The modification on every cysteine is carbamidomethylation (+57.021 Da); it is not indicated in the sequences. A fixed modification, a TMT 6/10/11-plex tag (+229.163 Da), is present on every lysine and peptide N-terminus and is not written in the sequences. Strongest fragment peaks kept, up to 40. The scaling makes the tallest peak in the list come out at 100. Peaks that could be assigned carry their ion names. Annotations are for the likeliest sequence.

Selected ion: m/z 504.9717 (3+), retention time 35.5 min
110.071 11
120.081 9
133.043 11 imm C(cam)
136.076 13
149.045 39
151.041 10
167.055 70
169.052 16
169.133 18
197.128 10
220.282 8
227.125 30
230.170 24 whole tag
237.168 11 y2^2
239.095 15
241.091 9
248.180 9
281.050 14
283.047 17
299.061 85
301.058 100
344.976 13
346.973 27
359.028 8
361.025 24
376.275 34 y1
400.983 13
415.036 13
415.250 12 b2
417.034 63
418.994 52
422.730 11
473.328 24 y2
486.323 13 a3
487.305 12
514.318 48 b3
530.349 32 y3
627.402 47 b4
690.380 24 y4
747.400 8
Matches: {"ANVLPVCGPK": "very high, 99%"}
Modified residues: only the fixed ones | Monoisotopic mass: 1511.8900 Da | Explained intensity: 28% | Backbone bonds with an ion: 7 of 9 | Measured neutral mass: 1511.893 Da

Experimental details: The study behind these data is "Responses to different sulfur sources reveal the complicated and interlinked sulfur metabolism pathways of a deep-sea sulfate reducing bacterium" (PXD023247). The sample originates from Oceanidesulfovibrio marinus. The sample: run type: fraction series; strain: CS1; material: cells. Digestion enzyme: trypsin. Instrument: Q Exactive Plus; fragmentation: HCD.